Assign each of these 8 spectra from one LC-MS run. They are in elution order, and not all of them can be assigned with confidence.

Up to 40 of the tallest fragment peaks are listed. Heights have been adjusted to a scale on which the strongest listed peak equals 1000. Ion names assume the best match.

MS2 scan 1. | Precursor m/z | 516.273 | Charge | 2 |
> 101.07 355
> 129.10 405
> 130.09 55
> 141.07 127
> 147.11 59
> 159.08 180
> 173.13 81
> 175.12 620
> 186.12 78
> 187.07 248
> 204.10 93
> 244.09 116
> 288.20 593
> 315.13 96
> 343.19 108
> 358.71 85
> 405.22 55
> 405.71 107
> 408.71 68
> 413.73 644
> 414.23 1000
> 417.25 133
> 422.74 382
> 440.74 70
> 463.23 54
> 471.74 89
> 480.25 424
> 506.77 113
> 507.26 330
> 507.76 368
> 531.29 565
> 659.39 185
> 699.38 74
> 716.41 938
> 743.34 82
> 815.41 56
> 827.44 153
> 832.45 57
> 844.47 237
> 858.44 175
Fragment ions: 175.12 is y1, 288.20 is y2, 417.25 is y3, 531.29 is y4, 659.39 is y5, 716.41 is y6, 358.71 is y6++, 844.47 is y7, 422.74 is y7++, 480.25 is y8++, 187.07 is b2, 315.13 is b3, 743.34 is b7, 699.38 is y6-NH3, 827.44 is y7-NH3, 413.73 is y7-H2O++, 414.23 is y7-NH3++, 471.74 is y8-NH3++, 159.08 is a2, 506.77 is prec-H2O++, 186.12 is GK internal, 244.09 is DQ internal, 101.07 is Q immonium, 507.26 is prec-H2O++ 13C, 507.76 is prec-H2O++ 13C2
Match: ADQGKNEIR with an M+1 precursor
Confidence: almost certain
Mods: none; Share of listed intensity explained: 84%; Bonds covered: 8 of 8; From protein: Small acid-soluble spore protein, alpha/beta-type, conserved site (DEACI_0850, A0A8S0X0S5); Position in protein: 2-10; Taxon: Acididesulfobacillus acetoxydans

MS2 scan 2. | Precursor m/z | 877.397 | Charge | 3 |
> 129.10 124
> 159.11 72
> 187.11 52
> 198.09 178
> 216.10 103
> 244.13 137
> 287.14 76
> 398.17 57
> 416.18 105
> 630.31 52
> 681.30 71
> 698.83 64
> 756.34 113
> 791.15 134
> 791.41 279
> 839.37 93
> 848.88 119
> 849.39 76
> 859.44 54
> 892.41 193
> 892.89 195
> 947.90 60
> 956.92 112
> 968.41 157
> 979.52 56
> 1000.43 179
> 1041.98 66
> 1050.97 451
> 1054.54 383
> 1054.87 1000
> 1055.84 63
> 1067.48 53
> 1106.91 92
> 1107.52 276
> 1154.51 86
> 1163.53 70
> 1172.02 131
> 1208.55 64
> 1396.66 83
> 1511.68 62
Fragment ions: 681.30 is y7, 839.37 is y9, 968.41 is y10, 1067.48 is y11, 1154.51 is y12, 1396.66 is y15, 698.83 is y15++, 1511.68 is y16, 756.34 is y16++, 848.88 is y18++, 892.41 is y19++, 956.92 is y20++, 1000.43 is y21++, 1050.97 is y22++, 1107.52 is y23++, 1172.02 is y24++, 216.10 is b3, 287.14 is b4, 416.18 is b5, 630.31 is b7, 947.90 is y20-H2O++, 198.09 is b3-H2O, 398.17 is b5-H2O, 159.11 is SV-CO internal, 187.11 is SV internal
Match: GSAAELTSESGQN(deam)GGKSVEGTGSSSMGR with an M+1 precursor
Confidence: highly likely
Mods: deamidation on N13; Share of listed intensity explained: 52%; Bonds covered: 15 of 27; From protein: 4Fe-4S ferredoxin, iron-sulphur binding, conserved site (DEACI_1303, A0A8S0X498); Position in protein: 187-214; Taxon: Acididesulfobacillus acetoxydans

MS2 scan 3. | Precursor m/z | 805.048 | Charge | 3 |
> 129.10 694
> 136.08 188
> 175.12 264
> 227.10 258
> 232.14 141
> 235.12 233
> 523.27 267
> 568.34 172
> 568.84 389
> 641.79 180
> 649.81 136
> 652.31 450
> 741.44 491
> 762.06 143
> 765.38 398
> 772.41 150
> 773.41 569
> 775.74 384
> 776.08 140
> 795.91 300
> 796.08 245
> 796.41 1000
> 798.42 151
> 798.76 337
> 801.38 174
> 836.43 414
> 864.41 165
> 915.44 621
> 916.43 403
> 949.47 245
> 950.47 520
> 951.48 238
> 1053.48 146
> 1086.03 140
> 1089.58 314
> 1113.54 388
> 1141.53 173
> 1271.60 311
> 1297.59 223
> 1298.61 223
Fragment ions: 175.12 is y1, 232.14 is y2, 523.27 is y4, 652.31 is y5, 765.38 is y6, 836.43 is y7, 950.47 is y8, 1113.54 is y9, 1271.60 is y11, 801.38 is b8, 915.44 is b9, 1141.53 is b11, 641.79 is b13-NH3++, 136.08 is Y immonium
Match: GSQRVTGDNPEGTYNALEQYGR with an M+1 precursor
Confidence: almost certain
Mods: none; Share of listed intensity explained: 36%; Bonds covered: 11 of 21; From protein: Chaperone protein ClpB (clpB, A0A8S0WGE1); Position in protein: 148-169; Taxon: Acididesulfobacillus acetoxydans

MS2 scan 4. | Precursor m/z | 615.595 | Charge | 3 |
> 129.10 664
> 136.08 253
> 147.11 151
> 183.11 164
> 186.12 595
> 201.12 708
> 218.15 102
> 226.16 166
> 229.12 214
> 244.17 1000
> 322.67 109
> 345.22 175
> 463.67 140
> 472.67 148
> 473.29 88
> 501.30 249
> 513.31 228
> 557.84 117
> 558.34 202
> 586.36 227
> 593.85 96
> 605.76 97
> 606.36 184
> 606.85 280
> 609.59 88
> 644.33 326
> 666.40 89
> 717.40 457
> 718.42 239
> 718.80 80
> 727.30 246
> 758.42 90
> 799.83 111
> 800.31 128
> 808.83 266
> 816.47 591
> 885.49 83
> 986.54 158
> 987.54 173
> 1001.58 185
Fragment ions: 147.11 is y1, 218.15 is y2, 644.33 is y6, 322.67 is y6++, 605.76 is y11++, 727.30 is y14++, 808.83 is y15++, 229.12 is b2, 129.10 is y1-H2O, 799.83 is y15-H2O++, 800.31 is y15-NH3++, 201.12 is a2, 609.59 is prec-H2O+++, 136.08 is Y immonium
Match: EVYGADGVDWAPEAEAK with a calcium ion in place of two protons (+37.947 Da) (unlocalised)
Confidence: about even

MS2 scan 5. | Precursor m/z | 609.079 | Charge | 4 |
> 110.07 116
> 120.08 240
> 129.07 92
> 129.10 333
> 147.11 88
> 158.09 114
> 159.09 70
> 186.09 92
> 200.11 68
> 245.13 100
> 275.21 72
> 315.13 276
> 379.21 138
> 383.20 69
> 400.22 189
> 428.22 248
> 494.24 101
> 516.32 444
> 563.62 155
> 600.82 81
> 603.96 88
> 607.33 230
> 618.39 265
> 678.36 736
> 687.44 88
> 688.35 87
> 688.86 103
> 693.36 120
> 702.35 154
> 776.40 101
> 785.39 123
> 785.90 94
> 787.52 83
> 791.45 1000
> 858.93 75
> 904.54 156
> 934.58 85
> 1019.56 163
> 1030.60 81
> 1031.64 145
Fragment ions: 147.11 is y1, 275.21 is y2, 618.39 is y5, 1030.60 is y9, 702.35 is b12++, 785.39 is b14++, 858.93 is b15++, 129.10 is y1-H2O, 693.36 is b12-H2O++, 776.40 is b14-H2O++, 110.07 is H immonium, 120.08 is F immonium, 159.09 is W immonium
Match: TPKLDELEHGPWPS(-h2o)FVTEIKK
Confidence: less likely
Lower-ranked matches: T(-h2o)PKLDELEHGPWPSFVTEIKK [less likely]

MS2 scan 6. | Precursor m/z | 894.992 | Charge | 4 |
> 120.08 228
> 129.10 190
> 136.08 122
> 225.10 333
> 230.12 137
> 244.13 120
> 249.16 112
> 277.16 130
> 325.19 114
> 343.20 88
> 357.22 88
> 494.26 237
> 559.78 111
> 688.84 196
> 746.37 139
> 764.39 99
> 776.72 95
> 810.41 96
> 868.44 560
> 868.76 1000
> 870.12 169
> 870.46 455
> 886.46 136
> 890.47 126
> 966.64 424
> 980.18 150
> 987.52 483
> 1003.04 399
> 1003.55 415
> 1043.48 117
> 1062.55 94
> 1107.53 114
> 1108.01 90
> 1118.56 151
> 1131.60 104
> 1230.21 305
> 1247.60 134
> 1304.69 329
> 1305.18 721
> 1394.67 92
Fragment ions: 1304.69 is y23++, 870.12 is y23+++, 244.13 is b3, 343.20 is b4, 870.46 is y8-H2O, 325.19 is b4-H2O, 129.10 is a2, 890.47 is prec-NH3++++, 230.12 is ATG internal, 357.22 is KLD internal, 120.08 is F immonium, 136.08 is Y immonium, 1305.18 is y23++ 13C
Match: VGSVILATGAVPYDATKLDHLAYGKFDNVITAQK with an M+1 precursor
Confidence: about even

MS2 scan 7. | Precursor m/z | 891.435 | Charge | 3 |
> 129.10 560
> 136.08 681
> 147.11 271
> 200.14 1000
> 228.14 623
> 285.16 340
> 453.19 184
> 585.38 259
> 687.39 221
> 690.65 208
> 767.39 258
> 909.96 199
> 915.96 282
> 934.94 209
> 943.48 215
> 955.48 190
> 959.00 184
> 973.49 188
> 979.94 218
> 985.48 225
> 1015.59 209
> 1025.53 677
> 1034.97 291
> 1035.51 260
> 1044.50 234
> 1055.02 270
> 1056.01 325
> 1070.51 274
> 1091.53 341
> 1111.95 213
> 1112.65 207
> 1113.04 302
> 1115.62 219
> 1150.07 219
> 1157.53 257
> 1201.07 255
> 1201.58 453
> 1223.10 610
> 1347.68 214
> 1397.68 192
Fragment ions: 147.11 is y1, 585.38 is y5, 934.94 is y15++, 985.48 is y16++, 1034.97 is y17++, 1113.04 is y19++, 1223.10 is y21++, 228.14 is b2, 285.16 is b3, 129.10 is y1-H2O, 200.14 is a2, 136.08 is Y immonium
Match: NIGYGVVTPQLEEMFLEEPELVK plus a calcium ion in place of two protons (+37.947 Da), site not determined
Confidence: less likely

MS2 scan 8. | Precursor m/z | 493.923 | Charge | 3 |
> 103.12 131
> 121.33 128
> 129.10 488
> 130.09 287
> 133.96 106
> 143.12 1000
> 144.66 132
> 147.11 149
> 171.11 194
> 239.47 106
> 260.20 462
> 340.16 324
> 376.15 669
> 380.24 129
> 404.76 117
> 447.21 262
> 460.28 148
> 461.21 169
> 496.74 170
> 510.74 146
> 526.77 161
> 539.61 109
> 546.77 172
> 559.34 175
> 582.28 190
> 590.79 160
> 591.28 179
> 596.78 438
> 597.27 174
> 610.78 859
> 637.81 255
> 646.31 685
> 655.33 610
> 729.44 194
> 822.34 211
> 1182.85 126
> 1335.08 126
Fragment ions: 147.11 is y1, 260.20 is y2, 460.28 is y4, 559.34 is y5, 729.44 is y7, 526.77 is y10++, 590.79 is y11++, 655.33 is y12++, 171.11 is b2, 822.34 is b8, 129.10 is y1-H2O, 130.09 is y1-NH3, 582.28 is y11-NH3++, 646.31 is y12-H2O++, 143.12 is a2
Match: GIEQAVDAVVAELK with a potassium ion in place of a proton (+37.956 Da); the site is not settled
Confidence: highly likely
From protein: Chaperonin GroEL (groEL, A0A8S0XW11); Position in protein: 118-131; Taxon: Acididesulfobacillus acetoxydans

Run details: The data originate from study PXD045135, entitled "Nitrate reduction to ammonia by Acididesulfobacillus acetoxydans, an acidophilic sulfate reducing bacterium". Species of origin: Acididesulfobacillus acetoxydans. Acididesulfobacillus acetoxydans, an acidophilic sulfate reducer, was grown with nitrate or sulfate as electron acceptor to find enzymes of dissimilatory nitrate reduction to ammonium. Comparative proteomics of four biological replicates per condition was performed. Sample details: strain: DSM 29876; material: cells; medium: anoxic basal medium with glycerol and yeast extract; time: mid-exponential phase; treatment: sulfate as electron acceptor (20 mM sulfate). enzyme=trypsin. Fragmentation: HCD; instrument: Orbitrap Exploris 480.